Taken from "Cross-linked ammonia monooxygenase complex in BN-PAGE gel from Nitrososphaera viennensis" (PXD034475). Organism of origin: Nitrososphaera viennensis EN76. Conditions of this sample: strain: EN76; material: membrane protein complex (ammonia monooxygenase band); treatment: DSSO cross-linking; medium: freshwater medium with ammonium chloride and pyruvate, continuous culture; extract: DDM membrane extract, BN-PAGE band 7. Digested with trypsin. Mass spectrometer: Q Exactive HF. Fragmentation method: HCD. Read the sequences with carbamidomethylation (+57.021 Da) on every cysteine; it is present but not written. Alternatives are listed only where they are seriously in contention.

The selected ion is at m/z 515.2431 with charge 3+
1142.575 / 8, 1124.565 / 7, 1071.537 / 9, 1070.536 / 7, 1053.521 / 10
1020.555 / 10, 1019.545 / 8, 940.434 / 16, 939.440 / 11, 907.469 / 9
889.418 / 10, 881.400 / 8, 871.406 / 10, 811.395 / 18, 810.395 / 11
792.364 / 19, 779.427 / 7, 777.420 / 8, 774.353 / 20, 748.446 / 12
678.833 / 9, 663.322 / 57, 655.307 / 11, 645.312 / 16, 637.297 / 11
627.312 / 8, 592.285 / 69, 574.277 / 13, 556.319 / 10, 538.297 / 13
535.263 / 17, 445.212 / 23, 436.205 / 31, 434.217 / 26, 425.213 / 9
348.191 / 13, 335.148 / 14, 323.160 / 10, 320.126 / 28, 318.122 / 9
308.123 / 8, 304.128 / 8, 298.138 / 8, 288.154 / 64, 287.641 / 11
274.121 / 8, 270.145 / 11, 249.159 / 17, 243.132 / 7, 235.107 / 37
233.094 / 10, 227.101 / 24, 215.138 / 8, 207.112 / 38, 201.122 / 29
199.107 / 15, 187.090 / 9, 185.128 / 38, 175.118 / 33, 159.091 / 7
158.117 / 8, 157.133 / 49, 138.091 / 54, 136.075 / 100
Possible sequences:
1) YALYGSPEAGTVCR (firm)
Modifications: only the fixed ones
Calculated mass: 1542.7137 Da
Error: -4.0 ppm
Share of listed intensity explained: 65%
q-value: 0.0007
Source protein: DUF432 domain-containing protein (NVIE_000120, A0A060HBN5)
Residues: 157-170
Protein's organism: Nitrososphaera viennensis
Measured neutral mass: 1542.707 Da
Residues the ladder does not order: Y1-A2, Y4-S6
Peak annotations: 136.075: immonium Y | 157.133: internal-AL-CO | 175.118: y_1 | 185.128: internal-AL | 199.107: internal-PE-CO | 201.122: internal-TV | 207.112: a_2 | 227.101: internal-PE | 235.107: b_2 | 287.641: y_5-H2O²⁺ | 298.138: internal-PEA | 308.123: internal-YGS | 318.122: y_2-NH3 | 323.160: y_6-H2O²⁺ | 335.148: y_2 | 348.191: b_3 | 434.217: y_3 | 436.205: y_8-H2O²⁺ | 445.212: y_8²⁺ | 535.263: y_4 | 574.277: y_5-H2O | 592.285: y_5 | 627.312: a_6 | 637.297: b_6-H2O | 645.312: y_6-H2O | 655.307: b_6 | 663.322: y_6 | 774.353: y_7-H2O | 792.364: y_7 | 871.406: y_8-H2O | 881.400: b_8 | 889.418: y_8